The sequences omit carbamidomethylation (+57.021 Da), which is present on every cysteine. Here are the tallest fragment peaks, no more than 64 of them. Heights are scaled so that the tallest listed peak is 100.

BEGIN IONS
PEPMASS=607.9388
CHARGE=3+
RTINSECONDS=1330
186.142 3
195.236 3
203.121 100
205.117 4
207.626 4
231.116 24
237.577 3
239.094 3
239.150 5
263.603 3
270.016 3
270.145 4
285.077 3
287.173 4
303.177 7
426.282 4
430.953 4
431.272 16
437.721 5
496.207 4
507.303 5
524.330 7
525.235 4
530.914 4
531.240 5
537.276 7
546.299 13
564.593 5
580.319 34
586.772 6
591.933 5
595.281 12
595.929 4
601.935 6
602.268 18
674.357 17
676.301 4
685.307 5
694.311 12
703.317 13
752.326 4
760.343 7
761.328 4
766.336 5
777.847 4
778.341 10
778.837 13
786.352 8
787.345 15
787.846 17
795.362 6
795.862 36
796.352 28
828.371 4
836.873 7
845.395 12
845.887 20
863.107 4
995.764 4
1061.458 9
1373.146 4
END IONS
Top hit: MVADSEKYAEQDKQR, carrying an aluminium ion in place of three protons (+23.958 Da) at an undetermined site (probable, 90%)
Protein match: Iron-sulfur cluster biogenesis chaperone, mitochondrial (CTHT_0033740, G0S5V3)
Location: 549-563
Species: Chaetomium thermophilum
Observed mass: 1820.795 Da
Explained peaks:
203.121 → a2+
207.626 → y3-NH3++
231.116 → b2+
303.177 → y2+
431.272 → y3+
546.299 → y4+
586.772 → y9-NH3++
595.281 → y9++
601.935 → prec-H2O+++
602.268 → prec-NH3+++
674.357 → y5+
694.311 → y11-H2O++
703.317 → y11++
787.345 → y13-H2O++
787.846 → y13-H2O++ isotope
796.352 → y13++
836.873 → y14-H2O++
845.887 → y14++
1061.458 → y8+

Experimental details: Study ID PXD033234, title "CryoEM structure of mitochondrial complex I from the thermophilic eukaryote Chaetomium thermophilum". The sample derives from Thermochaetoides thermophila. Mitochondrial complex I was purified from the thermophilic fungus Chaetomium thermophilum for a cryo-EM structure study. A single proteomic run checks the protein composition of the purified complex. The digesting enzyme was trypsin. The mass spectrometer used was Orbitrap Fusion Lumos, with HCD as the fragmentation method.